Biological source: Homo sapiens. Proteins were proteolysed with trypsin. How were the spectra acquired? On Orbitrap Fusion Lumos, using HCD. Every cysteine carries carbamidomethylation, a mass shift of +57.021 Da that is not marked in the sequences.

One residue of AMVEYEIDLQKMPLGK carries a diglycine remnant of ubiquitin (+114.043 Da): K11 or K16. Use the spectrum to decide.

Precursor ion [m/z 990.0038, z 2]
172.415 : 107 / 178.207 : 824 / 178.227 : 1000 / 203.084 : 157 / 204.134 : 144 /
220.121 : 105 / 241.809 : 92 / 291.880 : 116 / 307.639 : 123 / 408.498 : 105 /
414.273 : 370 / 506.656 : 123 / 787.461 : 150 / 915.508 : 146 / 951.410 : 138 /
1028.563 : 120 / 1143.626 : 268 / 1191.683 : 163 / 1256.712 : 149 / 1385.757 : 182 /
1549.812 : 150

Supporting ion data: y2 at 204.134 and y4 at 414.273. Fit: K11, not K16. K11 is the modified position, so the peptide reads AMVEYEIDLQK(+114.04)MPLGK.

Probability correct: 99%
Fragment annotation:
- y4, 414.273
- y9, 1143.626
- y11, 1385.757
- b2, 203.084
- y6, 787.461
- y10, 1256.712
- y7, 915.508
- y2, 204.134
- b8, 951.410